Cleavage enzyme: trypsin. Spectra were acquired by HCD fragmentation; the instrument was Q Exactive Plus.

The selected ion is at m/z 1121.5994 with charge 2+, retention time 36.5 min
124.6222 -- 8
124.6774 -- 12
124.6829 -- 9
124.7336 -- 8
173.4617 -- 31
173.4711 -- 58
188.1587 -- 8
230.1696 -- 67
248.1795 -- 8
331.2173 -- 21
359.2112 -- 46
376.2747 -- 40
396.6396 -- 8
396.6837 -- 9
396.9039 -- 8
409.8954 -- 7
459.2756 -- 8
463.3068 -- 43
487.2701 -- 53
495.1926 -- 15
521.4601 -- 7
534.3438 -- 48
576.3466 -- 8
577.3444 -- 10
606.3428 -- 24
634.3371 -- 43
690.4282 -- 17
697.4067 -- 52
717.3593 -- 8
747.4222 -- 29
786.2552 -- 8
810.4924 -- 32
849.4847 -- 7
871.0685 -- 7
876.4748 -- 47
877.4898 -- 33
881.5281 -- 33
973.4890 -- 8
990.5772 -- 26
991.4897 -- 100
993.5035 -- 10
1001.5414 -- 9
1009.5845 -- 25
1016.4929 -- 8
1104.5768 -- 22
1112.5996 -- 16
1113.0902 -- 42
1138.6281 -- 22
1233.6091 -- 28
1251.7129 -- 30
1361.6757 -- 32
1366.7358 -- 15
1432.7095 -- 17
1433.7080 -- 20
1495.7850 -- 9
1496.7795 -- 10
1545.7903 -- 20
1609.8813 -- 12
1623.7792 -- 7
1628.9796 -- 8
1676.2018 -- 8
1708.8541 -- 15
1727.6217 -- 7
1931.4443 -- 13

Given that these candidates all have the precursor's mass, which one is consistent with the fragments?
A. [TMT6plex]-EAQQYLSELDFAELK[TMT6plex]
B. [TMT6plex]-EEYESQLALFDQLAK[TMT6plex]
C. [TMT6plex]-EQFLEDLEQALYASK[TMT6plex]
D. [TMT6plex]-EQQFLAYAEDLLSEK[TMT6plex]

Which one? C, [TMT6plex]-EQFLEDLEQALYASK[TMT6plex].

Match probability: 0.99
Peak annotations:
- whole tag, 230.1696
- a1, 331.2173
- b1, 359.2112
- y1, 376.2747
- a2, 459.2756
- y2, 463.3068
- b2, 487.2701
- y3, 534.3438
- a3, 606.3428
- b3, 634.3371
- y4, 697.4067
- b4, 747.4222
- y5, 810.4924
- y6, 881.5281
- b6-H2O, 973.4890
- b6, 991.4897
- y7, 1009.5845
- b7, 1104.5768
- p-H2O(2+), 1112.5996
- p-NH3(2+), 1113.0902
- y8, 1138.6281
- b8, 1233.6091
- y9, 1251.7129
- b9, 1361.6757
- y10, 1366.7358
- b10, 1432.7095
- b10+i, 1433.7080
- y11, 1495.7850
- y11+i, 1496.7795
- b11, 1545.7903
- b12, 1708.8541